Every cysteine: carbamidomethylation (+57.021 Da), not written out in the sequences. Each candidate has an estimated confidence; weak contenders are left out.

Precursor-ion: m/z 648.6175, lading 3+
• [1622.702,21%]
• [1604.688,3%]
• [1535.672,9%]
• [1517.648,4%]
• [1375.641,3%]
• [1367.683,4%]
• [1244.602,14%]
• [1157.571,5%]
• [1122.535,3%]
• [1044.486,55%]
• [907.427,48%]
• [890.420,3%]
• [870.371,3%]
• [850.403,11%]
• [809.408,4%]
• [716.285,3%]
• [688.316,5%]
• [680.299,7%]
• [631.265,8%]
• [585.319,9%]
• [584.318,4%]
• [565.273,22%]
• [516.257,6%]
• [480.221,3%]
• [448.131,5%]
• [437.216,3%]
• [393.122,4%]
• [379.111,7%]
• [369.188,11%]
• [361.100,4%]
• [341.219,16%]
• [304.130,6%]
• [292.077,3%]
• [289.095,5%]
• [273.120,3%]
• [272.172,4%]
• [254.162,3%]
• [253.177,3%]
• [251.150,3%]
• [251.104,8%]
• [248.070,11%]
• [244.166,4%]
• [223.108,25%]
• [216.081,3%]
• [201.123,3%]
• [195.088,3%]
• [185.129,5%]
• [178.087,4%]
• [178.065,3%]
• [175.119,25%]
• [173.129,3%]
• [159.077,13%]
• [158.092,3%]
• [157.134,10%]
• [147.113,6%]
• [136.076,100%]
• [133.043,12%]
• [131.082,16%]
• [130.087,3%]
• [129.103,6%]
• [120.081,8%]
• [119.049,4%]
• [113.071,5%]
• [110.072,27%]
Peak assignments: 175.119 y(1) | 437.216 y(3) | 565.273 y(4) | 680.299 y(5) | 850.403 y(7) | 907.427 y(8) | 1044.486 y(9) | 1157.571 y(10) | 1244.602 y(11) | 1375.641 y(12) | 1535.672 y(13) | 1622.702 y(14) | 159.077 b(2) | 158.092 y(1)-NH3 | 273.120 y(2)-NH3 | 1604.688 y(14)-H2O | 304.130 b(3)-H2O | 131.082 a(2) | 173.129 SL-CO internal | 195.088 HG internal | 201.123 SL internal | 223.108 SY-CO internal | 248.070 SC internal | 251.104 SY internal | 251.150 LH internal | 292.077 CM internal | 361.100 SCM-H2O internal | 379.111 SCM internal | 110.072 immonium H | 120.081 immonium F | 133.043 immonium C(cam) | 136.076 immonium Y
What it could be:
1. ASYSCMSLHGGIDQFDR: 0.99
PTMs: only the fixed ones | Molecular formula: C81H122N24O28S2 | Monoisotopic mass: 1942.8302 Da | Precursor error: +0.3 ppm | Explained intensity: 75% | Bond coverage: 13 of 16 | Neutral mass: 1942.831 Da

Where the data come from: Species listed for the study: Spodoptera frugiperda and Trichoplusia ni. The sample: strain: Sf21; material: cells; extract: tryptic peptides, high pH reversed-phase prefractionated; method: MaxQuant Andromeda peak list, HCD FTMS. Proteins were digested with trypsin. Fragment peaks have been charge-reduced to 1+ wherever their charge could be determined.